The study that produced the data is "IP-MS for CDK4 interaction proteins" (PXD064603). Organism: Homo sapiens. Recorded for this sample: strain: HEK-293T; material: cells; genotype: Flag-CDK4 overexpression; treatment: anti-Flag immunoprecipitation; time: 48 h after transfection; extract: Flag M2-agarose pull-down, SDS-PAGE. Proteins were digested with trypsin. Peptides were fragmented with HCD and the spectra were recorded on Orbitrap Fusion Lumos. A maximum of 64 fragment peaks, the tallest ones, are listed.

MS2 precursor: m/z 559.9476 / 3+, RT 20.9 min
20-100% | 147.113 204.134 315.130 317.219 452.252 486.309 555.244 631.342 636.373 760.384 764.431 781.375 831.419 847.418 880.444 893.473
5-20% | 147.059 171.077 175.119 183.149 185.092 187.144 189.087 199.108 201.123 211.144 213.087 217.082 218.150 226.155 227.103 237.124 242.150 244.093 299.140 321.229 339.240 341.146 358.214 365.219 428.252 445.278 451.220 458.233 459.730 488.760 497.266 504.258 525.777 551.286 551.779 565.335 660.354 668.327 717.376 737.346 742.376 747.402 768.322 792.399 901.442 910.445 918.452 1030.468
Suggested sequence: KPLFC(pam)GNSEADQLGK
Conf.: probable, 90%
Next best: none close
Precursor mass error: +1.1 ppm; Explained intensity: 52%; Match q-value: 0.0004; Measured neutral mass: 1676.821 Da
Ions assigned: y1 at 147.113, y2 at 204.134, y3 at 317.219, y4 at 445.278, y6 at 631.342, y7 at 760.384, y8 at 847.418, b2 at 226.155, b3 at 339.240, b4 at 486.309, b5 at 660.354, b6 at 717.376, b7 at 831.419, b8 at 918.452, b8++ at 459.730, y4-NH3 at 428.252, y7-H2O at 742.376, b3-H2O at 321.229, b8-NH3++ at 451.220, b9-NH3 at 1030.468, internal PL-CO at 183.149, internal SE-CO at 189.087, internal PL at 211.144, internal SE at 217.082, internal QL at 242.150, internal DQ at 244.093, internal ADQ at 315.130, internal PLF at 358.214